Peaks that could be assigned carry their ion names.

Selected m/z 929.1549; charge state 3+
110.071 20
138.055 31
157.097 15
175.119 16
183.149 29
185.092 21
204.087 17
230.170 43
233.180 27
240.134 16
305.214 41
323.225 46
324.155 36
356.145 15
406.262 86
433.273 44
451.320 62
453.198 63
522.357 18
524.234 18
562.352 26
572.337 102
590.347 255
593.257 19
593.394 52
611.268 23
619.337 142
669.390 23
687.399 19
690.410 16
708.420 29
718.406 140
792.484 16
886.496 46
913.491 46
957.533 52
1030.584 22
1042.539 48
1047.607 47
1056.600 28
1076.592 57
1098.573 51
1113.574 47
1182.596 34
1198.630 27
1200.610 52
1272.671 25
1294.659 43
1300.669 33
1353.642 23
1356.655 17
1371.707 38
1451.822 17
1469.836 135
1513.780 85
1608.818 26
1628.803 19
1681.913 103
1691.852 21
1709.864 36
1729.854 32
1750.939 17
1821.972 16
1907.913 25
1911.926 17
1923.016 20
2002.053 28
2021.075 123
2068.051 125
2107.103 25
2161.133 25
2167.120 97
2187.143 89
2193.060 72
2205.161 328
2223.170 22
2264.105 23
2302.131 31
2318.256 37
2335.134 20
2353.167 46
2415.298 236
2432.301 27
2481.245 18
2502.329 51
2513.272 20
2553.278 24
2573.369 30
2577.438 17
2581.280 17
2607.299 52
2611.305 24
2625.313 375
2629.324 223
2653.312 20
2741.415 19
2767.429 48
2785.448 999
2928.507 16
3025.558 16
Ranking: no confident match
Precursor neutral mass: 2784.443 Da

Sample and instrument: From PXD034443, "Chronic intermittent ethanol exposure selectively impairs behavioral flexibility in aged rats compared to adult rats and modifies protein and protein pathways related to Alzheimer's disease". The origin of the sample is Rattus norvegicus. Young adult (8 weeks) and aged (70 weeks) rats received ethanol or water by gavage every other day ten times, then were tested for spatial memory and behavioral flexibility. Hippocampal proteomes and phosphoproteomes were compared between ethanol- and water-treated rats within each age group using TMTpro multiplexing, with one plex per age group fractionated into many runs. Recorded for this sample: material: hippocampus; time: aged (70 weeks old at start); tmt mix: ethanol gavage and water gavage rats; fraction: 13. Digestion: trypsin. Data acquired on Q Exactive HF.